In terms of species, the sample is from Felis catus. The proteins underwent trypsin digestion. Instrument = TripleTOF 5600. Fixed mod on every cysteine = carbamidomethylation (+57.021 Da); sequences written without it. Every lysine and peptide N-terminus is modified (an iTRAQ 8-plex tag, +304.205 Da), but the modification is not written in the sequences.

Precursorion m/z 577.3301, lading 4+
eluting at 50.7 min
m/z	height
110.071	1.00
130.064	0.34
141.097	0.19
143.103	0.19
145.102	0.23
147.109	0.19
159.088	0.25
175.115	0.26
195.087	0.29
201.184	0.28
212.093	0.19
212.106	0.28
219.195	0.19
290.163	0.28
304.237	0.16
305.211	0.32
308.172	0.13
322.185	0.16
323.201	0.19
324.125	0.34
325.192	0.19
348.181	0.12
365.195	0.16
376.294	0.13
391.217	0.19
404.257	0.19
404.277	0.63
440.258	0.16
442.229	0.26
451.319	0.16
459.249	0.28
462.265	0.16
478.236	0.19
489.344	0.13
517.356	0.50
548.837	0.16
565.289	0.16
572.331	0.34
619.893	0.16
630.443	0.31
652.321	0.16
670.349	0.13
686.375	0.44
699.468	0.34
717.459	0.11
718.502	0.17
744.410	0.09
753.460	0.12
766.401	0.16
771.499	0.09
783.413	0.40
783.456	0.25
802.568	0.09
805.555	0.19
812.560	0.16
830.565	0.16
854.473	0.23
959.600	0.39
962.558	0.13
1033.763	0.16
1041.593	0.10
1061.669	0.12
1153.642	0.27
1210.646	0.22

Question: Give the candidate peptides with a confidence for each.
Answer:
* VLLSLEHGLWAPNLHFR (99%)

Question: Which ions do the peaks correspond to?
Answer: 110.07 = immonium H, 195.09 = internal HG, 305.21 = cleaved tag, 308.17 = internal HGL, 322.19 = y2, 365.20 = internal NLH, 376.29 = a1, 404.28 = b1, 459.25 = y3, 517.36 = b2, 548.84 = b7^2, 572.33 = y4, 630.44 = b3, 686.38 = y5, 699.47 = b4-H2O, 766.40 = y6-NH3, 783.41 = y6, 802.57 = a5, 812.56 = b5-H2O, 830.57 = b5, 854.47 = y7, 959.60 = b6, 1153.64 = y9, 1210.65 = y10

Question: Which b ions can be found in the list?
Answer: b1, b2, b3, b5, b6 and b7.

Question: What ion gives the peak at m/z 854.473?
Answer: m/z 854.473 is assigned as y7, that is, the last 7 residues (APNLHFR), charge 1+.

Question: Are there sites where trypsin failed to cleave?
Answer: It has none.

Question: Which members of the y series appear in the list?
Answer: y2, y3, y4, y5, y6, y7, y9 and y10.